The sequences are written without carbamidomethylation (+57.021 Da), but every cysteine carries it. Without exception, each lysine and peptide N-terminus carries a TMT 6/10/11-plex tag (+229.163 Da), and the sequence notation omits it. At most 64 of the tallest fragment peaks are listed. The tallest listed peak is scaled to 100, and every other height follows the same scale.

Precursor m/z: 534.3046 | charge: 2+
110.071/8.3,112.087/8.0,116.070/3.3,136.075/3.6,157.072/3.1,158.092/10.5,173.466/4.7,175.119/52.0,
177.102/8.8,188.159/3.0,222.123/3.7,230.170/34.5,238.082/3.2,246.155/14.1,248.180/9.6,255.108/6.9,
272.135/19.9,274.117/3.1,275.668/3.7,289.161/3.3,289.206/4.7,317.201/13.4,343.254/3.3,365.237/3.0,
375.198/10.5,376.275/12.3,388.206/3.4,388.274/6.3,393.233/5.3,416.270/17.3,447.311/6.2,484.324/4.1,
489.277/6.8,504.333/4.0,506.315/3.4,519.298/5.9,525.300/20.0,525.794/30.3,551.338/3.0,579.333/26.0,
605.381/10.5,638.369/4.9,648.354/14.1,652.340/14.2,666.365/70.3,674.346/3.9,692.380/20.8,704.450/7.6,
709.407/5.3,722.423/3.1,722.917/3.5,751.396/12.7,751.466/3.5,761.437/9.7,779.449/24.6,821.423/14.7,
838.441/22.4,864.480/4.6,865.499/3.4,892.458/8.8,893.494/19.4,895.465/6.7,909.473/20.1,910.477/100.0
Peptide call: SVYSINR 0.99
Chemical formula: C44[13C]4H79N12[15N]O14; Monoisotopic mass: 1066.5974 Da; Error: -2.6 ppm; Backbone bonds with an ion: 6 of 6; Source protein: Glucoamylase (CTHT_0002240, G0RZA2); Organism: Chaetomium thermophilum; Observed mass: 1066.595 Da; Residues the ladder does not order: none
Labelled peaks: imm. R-17 112.087; imm. Y 136.075; y1-17 158.092; y1 175.119; intact tag 230.170; y2-17 272.135; y2 289.161; a1 289.206; b1 317.201; a2 388.274; b2 416.270; y4 489.277; prec-18(2+) 525.300; prec-17(2+) 525.794; a3 551.338; b3 579.333; a4 638.369; b4-18 648.354; y5 652.340; b4 666.365; b5-18 761.437; b5 779.449; a6 865.499; b6 893.494

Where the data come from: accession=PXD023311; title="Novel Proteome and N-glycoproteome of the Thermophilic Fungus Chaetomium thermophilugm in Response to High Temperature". The origin of the sample is Thermochaetoides thermophila. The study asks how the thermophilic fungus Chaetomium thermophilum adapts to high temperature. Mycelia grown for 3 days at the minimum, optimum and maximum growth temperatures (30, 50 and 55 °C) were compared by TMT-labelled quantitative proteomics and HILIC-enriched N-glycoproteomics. Sample details: strain: CGMCC 3.17990; material: mycelium; medium: CCM medium; time: 3 days growth; temperature: 30, 50 and 55 °C mixed in one TMT set; fraction: 5. Digestion was done with trypsin. Precursors were fragmented using HCD; instrument: Q Exactive Plus.